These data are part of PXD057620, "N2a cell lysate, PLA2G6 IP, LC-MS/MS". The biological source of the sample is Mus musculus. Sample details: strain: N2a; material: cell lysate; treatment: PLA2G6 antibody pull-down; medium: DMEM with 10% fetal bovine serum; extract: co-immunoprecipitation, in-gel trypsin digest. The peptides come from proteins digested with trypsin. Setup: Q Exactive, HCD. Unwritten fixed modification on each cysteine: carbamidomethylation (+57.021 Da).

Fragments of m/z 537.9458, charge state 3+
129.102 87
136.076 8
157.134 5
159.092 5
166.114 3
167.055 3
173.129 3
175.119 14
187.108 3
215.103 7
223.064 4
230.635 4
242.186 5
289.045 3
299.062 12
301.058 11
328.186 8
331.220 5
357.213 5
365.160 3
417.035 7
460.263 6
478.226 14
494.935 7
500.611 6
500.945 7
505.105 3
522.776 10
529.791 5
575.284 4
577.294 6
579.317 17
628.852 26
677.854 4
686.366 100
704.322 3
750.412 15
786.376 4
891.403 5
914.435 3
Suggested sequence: VKEVSLTDYVSSER
ID confidence: high
Competing matches: none in contention
Precursor mass error: +0.3 ppm
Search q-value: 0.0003
Organism: Mus musculus
Stretches of unproven order: V1-E3, V4-Y9, S11-E13
Peak annotations: imm Y 136.076, y_1 175.119, b_3 357.213, y_4 478.226, y_5 577.294